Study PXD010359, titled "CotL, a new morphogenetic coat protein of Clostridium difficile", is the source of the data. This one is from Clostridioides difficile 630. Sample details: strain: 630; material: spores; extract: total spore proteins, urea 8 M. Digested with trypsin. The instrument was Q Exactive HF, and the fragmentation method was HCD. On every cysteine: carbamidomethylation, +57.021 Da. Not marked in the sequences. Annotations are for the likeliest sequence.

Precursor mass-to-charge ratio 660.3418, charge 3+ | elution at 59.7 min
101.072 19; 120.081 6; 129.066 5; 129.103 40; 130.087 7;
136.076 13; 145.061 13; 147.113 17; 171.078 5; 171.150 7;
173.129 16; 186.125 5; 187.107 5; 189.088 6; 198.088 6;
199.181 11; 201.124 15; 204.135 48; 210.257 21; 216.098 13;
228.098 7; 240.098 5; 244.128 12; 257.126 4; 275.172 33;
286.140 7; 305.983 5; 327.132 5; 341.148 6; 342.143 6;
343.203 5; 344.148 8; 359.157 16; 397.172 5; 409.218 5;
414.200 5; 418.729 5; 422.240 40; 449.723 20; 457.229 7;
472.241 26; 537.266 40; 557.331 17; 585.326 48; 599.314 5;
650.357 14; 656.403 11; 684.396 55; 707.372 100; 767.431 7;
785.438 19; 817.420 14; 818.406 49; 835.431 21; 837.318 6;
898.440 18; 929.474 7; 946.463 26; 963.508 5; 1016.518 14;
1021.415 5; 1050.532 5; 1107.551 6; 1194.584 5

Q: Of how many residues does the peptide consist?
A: 19 residues long.

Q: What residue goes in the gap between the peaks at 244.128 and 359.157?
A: Taking the difference yields 115.029, in agreement with aspartate (D), residue mass 115.027.

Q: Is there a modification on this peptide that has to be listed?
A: None to report.

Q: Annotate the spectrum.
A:
101.072	immonium Q
120.081	immonium F
129.066	AG internal
129.103	y1-H2O+
130.087	y1-NH3+
145.061	SG internal
147.113	y1+
171.078	b3-H2O++
173.129	VT-CO internal
186.125	y2-H2O+
187.107	y2-NH3+
189.088	TS internal
198.088	SQ-H2O internal
201.124	VT internal
204.135	y2+
216.098	SQ internal
244.128	b2+
257.126	QQ internal
275.172	y3+
286.140	GLD internal
341.148	b3-H2O+
344.148	DDI internal
359.157	b3+
409.218	y8-H2O++
414.200	QGLD internal
422.240	y4+
457.229	DDIL internal
472.241	b4+
537.266	y5+
557.331	a5+
585.326	b5+
650.357	y6+
656.403	a6+
684.396	b6+
707.372	y7+
767.431	b7-H2O+
785.438	b7+
817.420	y8-H2O+
818.406	y8-NH3+
835.431	y8+
946.463	y9-NH3+
963.508	y9+
1016.518	b10+
1050.532	y10+
1107.551	y11+
1194.584	y12+

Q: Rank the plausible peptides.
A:
  KDDILVTSGSQQGLDFAGK - 99%

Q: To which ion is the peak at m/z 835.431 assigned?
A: The peak at m/z 835.431 belongs to y8+, i.e. the last 8 residues (QGLDFAGK), charge 1+.

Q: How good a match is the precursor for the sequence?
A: Theoretical m/z 660.3409; mass error +1.4 ppm.

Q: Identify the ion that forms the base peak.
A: m/z 707.372 = y7+; the last 7 residues (GLDFAGK), charge 1+.